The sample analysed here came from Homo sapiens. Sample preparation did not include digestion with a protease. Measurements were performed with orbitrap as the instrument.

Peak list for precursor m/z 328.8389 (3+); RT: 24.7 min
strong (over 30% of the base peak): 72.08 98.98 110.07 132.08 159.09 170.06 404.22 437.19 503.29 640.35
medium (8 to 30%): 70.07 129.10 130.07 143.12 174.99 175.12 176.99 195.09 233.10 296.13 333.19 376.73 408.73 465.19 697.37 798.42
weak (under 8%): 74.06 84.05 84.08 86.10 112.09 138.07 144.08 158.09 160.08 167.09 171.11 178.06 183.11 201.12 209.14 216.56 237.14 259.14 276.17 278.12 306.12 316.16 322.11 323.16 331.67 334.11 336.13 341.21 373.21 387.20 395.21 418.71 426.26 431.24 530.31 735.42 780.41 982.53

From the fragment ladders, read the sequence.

Precursor (3+) at m/z 328.8389: neutral mass 983.495 Da.

y series (read from the C-terminus; start 19.018, water plus a proton):
y1 175.12: +156.10 = R
y2 276.17: +101.05 = T
y3 333.19: +57.02 = G
y4 404.22: +71.03 = A
y5 503.29: +99.07 = V
y6 640.35: +137.06 = H
y7 697.37: +57.02 = G
y8 798.42: +101.05 = T
From the last y ion to the whole peptide (MH+): 186.08 = W

The match is WTGHVAGTR (calculated mass 983.494 Da).

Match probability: 99%
Explained peaks: y1 at 175.12, y2 at 276.17, y3 at 333.19, y4 at 404.22, y5 at 503.29, y6 at 640.35, y7 at 697.37, y8 at 798.42, y1-NH3 at 158.09, y2-NH3 at 259.14, y3-NH3 at 316.16, y4-NH3 at 387.20, y8-H2O at 780.41, precursor-NH3+++ at 323.16, VA-CO internal at 143.12, GH-CO internal at 167.09, VA internal at 171.11, GH internal at 195.09, HV-CO internal at 209.14, HV internal at 237.14, TGH-H2O internal at 278.12, TGH internal at 296.13, TGHV internal at 395.21, immonium V at 72.08, immonium T at 74.06, immonium H at 110.07, immonium R-NH3 at 112.09, immonium W at 159.09